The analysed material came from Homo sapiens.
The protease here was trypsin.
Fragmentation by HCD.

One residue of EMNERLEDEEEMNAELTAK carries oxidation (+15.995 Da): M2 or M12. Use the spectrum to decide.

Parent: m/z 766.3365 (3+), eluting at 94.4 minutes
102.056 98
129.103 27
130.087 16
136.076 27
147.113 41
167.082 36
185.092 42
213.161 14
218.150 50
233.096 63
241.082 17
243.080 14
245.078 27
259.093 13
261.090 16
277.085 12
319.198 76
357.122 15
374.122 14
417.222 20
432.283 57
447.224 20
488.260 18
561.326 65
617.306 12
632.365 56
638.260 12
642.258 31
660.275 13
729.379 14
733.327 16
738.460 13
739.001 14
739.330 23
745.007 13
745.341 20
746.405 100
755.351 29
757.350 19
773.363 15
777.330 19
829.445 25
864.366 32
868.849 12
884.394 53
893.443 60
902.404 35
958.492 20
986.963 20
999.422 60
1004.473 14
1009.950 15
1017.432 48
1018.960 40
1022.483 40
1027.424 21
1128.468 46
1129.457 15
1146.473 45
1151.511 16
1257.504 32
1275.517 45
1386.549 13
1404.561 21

y(8) at 893.443, b(8) at 1017.432 and b(9) at 1146.473 can be explained by M12 but not by M2. site: M12 | peptide: EMNERLEDEEEM[Oxidation]NAELTAK.

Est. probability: 0.99
Assignments:
a(1) 102.056
y(1)-H2O 129.103
y(1)-NH3 130.087
y(1) 147.113
y(2) 218.150
a(2) 233.096
int. EE-H2O 241.082
b(2)-H2O 243.080
int. ED 245.078
int. EE 259.093
b(2) 261.090
int. EM[Oxidation] 277.085
y(3) 319.198
b(3)-H2O 357.122
int. EDE 374.122
y(4) 432.283
y(8)^2 447.224
y(5) 561.326
y(6) 632.365
b(10)^2 638.260
b(5) 660.275
y(7)-NH3 729.379
precursor-CH4SO^3 745.007
precursor-CH4SO^3 iso1 745.341
y(7) 746.405
b(6)-H2O 755.351
b(6) 773.363
y(8)-CH4SO 829.445
b(14)^2 868.849
b(7)-H2O 884.394
y(8) 893.443
b(7) 902.404
y(9)-CH4SO 958.492
y(17)-CH4SO^2 986.963
b(8)-H2O 999.422
y(9)-H2O 1004.473
y(17)-H2O^2 1009.950
b(8) 1017.432
y(17)^2 1018.960
y(9) 1022.483
b(9)-H2O 1128.468
b(9)-NH3 1129.457
b(9) 1146.473
b(10)-H2O 1257.504
b(10) 1275.517
b(11)-H2O 1386.549
b(11) 1404.561